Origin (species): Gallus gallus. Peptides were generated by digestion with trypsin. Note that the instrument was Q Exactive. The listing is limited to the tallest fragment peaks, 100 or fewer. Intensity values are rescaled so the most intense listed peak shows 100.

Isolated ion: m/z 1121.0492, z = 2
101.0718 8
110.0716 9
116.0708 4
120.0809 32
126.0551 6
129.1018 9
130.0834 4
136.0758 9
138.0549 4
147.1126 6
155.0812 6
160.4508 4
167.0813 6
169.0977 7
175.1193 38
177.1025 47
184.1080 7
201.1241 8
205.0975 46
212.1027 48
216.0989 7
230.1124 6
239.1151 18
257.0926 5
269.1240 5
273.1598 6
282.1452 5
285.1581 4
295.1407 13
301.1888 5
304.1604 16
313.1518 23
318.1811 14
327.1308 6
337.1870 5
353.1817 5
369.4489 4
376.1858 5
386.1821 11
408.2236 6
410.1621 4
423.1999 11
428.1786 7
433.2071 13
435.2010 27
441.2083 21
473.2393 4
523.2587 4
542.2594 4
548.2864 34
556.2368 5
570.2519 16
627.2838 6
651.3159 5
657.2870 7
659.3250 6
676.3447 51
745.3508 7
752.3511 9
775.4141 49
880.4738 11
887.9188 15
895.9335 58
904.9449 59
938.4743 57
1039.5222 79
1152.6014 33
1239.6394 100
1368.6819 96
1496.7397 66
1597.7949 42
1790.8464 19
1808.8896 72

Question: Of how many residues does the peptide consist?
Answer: 19 residues in total.

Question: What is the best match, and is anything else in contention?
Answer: GFLDPNTQESLTYVQLMER 99%

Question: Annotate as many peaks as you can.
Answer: 175.12: y1; 304.16: y2; 435.20: y3; 548.29: y4; 676.34: y5; 775.41: y6; 938.47: y7; 1039.52: y8; 1152.60: y9; 1239.64: y10; 1368.68: y11; 1496.74: y12; 1597.79: y13; 1808.89: y15; 904.94: y15²⁺; 205.10: b2; 318.18: b3; 433.21: b4; 745.35: b7; 659.33: y5-NH3; 895.93: y15-H2O²⁺; 627.28: b6-NH3; 177.10: a2; 184.11: int(PN-CO); 201.12: int(SL); 212.10: int(PN); 216.10: int(NT); 230.11: int(TQ); 295.14: int(PNT-H2O); 313.15: int(PNT); 327.13: int(DPN); 376.19: int(FLD); 428.18: int(DPNT); 441.21: int(PNTQ); 473.24: int(FLDP); 570.25: int(PNTQE); 657.29: int(PNTQES); 101.07: imm Q; 120.08: imm F; 136.08: imm Y

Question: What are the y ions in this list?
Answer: y1, y2, y3, y4, y5, y6, y7, y8, y9, y10, y11, y12, y13 and y15.

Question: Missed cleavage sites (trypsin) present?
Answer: None.